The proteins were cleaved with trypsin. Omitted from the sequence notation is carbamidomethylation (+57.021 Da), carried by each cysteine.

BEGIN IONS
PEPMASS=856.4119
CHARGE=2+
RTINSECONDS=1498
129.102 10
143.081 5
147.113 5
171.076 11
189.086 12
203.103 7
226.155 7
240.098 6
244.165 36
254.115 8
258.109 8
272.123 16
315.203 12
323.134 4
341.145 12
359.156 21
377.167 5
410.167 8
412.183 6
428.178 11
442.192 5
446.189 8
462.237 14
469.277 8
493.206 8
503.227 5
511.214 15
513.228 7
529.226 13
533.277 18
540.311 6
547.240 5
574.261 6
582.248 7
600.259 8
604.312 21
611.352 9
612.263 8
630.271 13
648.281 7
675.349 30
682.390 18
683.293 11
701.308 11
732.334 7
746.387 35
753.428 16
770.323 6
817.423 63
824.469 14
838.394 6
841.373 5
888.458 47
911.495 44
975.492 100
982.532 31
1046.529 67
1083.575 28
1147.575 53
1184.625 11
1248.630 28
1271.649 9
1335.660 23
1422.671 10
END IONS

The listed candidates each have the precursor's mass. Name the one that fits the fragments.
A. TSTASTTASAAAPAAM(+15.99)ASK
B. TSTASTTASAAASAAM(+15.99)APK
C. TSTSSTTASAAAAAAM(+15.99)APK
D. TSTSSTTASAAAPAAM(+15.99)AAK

C, TSTSSTTASAAAAAAM(+15.99)APK.

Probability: 99%
Peaks accounted for: 129.102 [y1-H2O]; 143.081 [int(AA)]; 147.113 [y1]; 171.076 [b2-H2O]; 189.086 [b2]; 203.103 [int(TT)]; 226.155 [y2-H2O]; 244.165 [y2]; 272.123 [b3-H2O]; 315.203 [y3]; 359.156 [b4-H2O]; 377.167 [b4]; 446.189 [b5-H2O]; 462.237 [y4]; 469.277 [y5-CH4SO]; 533.277 [y5]; 540.311 [y6-CH4SO]; 547.240 [b6-H2O]; 604.312 [y6]; 611.352 [y7-CH4SO]; 648.281 [b7-H2O]; 675.349 [y7]; 682.390 [y8-CH4SO]; 746.387 [y8]; 753.428 [y9-CH4SO]; 817.423 [y9]; 888.458 [y10]; 911.495 [y11-CH4SO]; 975.492 [y11]; 982.532 [y12-CH4SO]; 1046.529 [y12]; 1083.575 [y13-CH4SO]; 1147.575 [y13]; 1184.625 [y14-CH4SO]; 1248.630 [y14]; 1335.660 [y15]